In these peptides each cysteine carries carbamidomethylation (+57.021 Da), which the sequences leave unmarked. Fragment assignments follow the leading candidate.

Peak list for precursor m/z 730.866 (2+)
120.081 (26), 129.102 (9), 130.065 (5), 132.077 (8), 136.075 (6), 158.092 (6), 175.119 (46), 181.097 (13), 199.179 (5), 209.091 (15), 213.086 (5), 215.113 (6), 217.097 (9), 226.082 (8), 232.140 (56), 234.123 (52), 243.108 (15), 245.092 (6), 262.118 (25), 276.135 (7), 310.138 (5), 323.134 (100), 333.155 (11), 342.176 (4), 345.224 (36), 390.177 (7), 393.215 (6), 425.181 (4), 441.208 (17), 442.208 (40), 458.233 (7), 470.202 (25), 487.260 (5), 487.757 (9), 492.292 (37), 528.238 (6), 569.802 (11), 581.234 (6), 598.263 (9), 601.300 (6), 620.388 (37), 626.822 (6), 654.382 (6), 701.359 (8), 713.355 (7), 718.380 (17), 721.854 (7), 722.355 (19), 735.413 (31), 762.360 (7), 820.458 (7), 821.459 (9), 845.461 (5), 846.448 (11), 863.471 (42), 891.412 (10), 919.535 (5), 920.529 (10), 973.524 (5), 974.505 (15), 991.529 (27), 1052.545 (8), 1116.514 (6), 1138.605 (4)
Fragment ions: y1 175.119, y2 232.140, y3 345.224, y4 492.292, y5 620.388, y6 735.413, y7 863.471, y8 991.529, y9 1138.605, y9 2+ 569.802, y10 2+ 626.822, b2 209.091, b3 323.134, b4 470.202, b5 598.263, b9 1116.514, y1-NH3 158.092, y2-NH3 215.113, y6-NH3 718.380, y7-H2O 845.461, y7-NH3 846.448, y8-H2O 973.524, y8-NH3 974.505, y8-H2O 2+ 487.260, y8-NH3 2+ 487.757, b5-NH3 581.234, a2 181.097, a4 442.208, prec-H2O 2+ 721.854, prec-NH3 2+ 722.355, int. NF-CO 234.123, int. NF 262.118, int. FQ 276.135, int. NFQ 390.177, imm F 120.081
Interpretation: (-17.03)-QPNFQQDKFLGR
How sure: very high
Modifications: cyclisation to pyroglutamate on the N-terminus
Formula: C66H97N19O19
Monoisotopic mass: 1459.7208 Da
Matched intensity: 78%
Bond coverage: 10 of 11
Protein's organism: Homo sapiens
Precursor neutral mass: 1459.717 Da
Stretches of unproven order: Q1-P2

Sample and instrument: The sample was obtained from Homo sapiens. Fragment ions were generated by HCD.